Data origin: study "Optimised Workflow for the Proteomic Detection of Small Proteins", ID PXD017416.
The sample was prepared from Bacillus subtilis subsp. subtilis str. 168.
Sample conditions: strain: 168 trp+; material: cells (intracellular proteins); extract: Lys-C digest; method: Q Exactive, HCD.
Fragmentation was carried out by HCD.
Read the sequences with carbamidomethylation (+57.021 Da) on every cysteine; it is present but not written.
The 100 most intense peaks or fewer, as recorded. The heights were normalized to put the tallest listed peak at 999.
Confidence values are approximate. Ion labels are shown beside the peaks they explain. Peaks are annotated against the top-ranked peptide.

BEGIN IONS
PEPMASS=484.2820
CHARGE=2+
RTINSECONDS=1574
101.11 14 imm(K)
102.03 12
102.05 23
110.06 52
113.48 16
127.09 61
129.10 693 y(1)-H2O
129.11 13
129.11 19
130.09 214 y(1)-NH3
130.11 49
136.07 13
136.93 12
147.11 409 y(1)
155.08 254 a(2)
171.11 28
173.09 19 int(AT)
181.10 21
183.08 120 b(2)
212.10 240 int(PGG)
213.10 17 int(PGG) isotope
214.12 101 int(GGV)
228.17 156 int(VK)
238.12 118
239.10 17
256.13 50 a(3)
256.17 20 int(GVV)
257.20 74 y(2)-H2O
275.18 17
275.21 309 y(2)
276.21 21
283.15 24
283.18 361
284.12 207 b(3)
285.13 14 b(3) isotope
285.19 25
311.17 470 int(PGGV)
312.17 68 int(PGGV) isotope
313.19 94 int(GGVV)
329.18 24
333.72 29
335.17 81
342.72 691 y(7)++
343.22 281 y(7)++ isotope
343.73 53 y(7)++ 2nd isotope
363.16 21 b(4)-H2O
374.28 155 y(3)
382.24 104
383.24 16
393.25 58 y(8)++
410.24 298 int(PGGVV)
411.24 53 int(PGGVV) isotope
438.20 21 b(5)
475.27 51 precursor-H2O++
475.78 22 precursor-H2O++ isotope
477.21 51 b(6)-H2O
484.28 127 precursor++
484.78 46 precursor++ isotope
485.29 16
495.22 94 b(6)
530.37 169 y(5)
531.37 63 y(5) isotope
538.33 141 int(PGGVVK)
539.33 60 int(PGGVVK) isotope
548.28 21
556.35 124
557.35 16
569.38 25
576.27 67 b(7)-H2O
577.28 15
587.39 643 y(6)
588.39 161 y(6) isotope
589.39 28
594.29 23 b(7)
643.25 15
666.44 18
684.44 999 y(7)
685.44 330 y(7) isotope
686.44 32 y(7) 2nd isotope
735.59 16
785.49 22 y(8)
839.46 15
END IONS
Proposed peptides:
- [-17.0265]-QATPGGVVKK: 99%
PTMs: cyclisation to pyroglutamate on the N-terminus; Mass error: -0.4 ppm; Bond coverage: 8 of 9; From protein: Large ribosomal subunit protein uL14 (rplN, P12875); Protein positions: 45-54; Taxon: Bacillus subtilis; Measured neutral mass: 966.549 Da